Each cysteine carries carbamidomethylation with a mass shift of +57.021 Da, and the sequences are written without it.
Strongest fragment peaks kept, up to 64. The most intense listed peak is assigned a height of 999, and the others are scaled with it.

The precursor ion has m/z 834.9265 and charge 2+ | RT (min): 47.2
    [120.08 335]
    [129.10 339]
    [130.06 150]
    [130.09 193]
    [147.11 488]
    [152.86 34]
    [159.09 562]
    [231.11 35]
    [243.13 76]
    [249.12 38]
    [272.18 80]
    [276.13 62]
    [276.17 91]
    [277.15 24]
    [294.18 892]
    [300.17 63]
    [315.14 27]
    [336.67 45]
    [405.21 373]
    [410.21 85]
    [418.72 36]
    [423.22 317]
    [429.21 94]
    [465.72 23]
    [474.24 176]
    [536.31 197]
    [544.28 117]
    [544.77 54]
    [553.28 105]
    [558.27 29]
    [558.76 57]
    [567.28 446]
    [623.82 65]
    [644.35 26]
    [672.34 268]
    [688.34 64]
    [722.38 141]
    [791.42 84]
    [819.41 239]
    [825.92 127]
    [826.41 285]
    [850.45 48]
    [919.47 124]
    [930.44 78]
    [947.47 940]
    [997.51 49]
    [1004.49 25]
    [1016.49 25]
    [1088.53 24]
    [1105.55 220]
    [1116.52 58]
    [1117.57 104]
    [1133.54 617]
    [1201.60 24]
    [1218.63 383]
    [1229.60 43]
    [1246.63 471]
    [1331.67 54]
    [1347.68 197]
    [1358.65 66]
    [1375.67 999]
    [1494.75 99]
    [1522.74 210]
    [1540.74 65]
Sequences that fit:
1. RATSQQFQWIEFK 99%
Mods: none
Share of listed intensity explained: 93%
Cleavages seen: 8 of 12
Precursor neutral mass: 1667.838 Da
Peak annotations: 120.08 = Imm-F | 129.10 = y1-H2O | 130.09 = y1-NH3 | 147.11 = y1 | 159.09 = Imm-W | 243.13 = internal-IE | 272.18 = internal-WI-CO | 276.13 = internal-QF | 276.17 = y2-H2O | 277.15 = y2-NH3 | 294.18 = y2 | 300.17 = internal-WI | 315.14 = internal-QW | 336.67 = b6(2+) | 405.21 = y3-H2O | 410.21 = b7(2+) | 423.22 = y3 | 429.21 = internal-WIE | 465.72 = b8-NH3(2+) | 474.24 = b8(2+) | 536.31 = y4 | 544.28 = b5 | 558.27 = b9-H2O(2+) | 558.76 = b9-NH3(2+) | 567.28 = b9(2+) | 623.82 = b10(2+) | 644.35 = a6 | 672.34 = b6 | 688.34 = b11(2+) | 722.38 = y5 | 791.42 = a7 | 819.41 = b7 | 825.92 = precursor-H2O(2+) | 826.41 = precursor-NH3(2+) | 850.45 = y6 | 919.47 = a8 | 930.44 = b8-NH3 | 947.47 = b8 | 997.51 = y7 | 1105.55 = a9 | 1116.52 = b9-NH3 | 1133.54 = b9 | 1218.63 = a10 | 1229.60 = b10-NH3 | 1246.63 = b10 | 1347.68 = a11 | 1358.65 = b11-NH3 | 1375.67 = b11 | 1494.75 = a12 | 1522.74 = b12

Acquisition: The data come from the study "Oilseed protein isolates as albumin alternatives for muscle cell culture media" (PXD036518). Sample details: organism: Brassica napus; material: rapeseed protein isolate; extract: alkaline extraction, acid precipitation, soluble at pH 7.2, ultrafiltration 3 kDa. The proteins underwent trypsin digestion. MS/MS on Orbitrap Exploris 480, fragmentation by HCD.